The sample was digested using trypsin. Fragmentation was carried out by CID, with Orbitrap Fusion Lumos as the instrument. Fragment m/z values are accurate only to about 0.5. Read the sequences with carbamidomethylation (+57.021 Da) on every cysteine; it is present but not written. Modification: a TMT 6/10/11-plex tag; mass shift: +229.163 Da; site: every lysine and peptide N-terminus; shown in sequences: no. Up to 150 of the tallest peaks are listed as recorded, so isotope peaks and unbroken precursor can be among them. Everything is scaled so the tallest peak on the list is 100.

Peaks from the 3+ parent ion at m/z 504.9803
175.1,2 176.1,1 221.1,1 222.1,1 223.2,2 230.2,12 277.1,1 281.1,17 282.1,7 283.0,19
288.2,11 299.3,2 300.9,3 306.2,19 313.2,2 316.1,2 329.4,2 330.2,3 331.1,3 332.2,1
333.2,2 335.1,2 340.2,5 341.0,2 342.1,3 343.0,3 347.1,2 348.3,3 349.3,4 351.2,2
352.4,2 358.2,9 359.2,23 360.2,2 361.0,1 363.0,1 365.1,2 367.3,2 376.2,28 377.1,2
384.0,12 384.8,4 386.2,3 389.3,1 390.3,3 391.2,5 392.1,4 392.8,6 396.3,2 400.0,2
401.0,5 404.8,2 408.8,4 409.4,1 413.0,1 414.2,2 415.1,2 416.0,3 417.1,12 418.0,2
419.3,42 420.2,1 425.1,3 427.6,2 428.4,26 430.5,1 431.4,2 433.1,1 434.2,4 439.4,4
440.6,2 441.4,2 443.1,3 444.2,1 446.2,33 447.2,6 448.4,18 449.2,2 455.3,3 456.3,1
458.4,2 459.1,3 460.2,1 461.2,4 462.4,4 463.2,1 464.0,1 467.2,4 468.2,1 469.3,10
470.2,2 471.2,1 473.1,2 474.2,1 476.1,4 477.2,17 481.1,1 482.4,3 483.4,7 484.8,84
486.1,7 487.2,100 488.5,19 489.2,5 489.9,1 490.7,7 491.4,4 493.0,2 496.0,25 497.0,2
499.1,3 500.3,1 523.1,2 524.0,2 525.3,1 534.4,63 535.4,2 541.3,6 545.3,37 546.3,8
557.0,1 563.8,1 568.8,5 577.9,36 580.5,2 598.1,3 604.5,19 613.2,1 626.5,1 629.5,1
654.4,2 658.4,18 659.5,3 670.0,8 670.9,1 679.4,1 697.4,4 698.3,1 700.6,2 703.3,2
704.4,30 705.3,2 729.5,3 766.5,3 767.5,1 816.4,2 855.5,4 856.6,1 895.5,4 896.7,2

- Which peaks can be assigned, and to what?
  y1 +R = 175.1, y2 +L = 288.2, y3 +A = 359.2, y4 +S = 446.2, y5 +V = 545.3, y6 +L = 658.4, y7 +A = 729.5, y8 +S = 816.4, y8 2+ = 408.8, y9 2+ +V = 458.4, b2 +AL = 414.2, b5 +PSV = 697.4, b7 +SA = 855.5, b7 2+ = 428.4, b8 2+ +L = 484.8, b9 2+ +V = 534.4, b10 2+ +S = 577.9, b12 2+ +AL = 670.0, b7-H2O 2+ = 419.3, b11-H2O 2+ = 604.5, y3 M+1 = 360.2, y4 M+1 = 447.2, y5 M+1 = 546.3, y6 M+1 = 659.5, b5 M+1 = 698.3, b7 M+1 = 856.6

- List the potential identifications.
  ALPSVSALVSALR, secure

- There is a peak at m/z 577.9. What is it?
  m/z 577.9 represents b10 2+, namely the first 10 residues (ALPSVSALVS), charge 2+.

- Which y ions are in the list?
  y1, y2, y3, y4, y5, y6, y7, y8 and y9.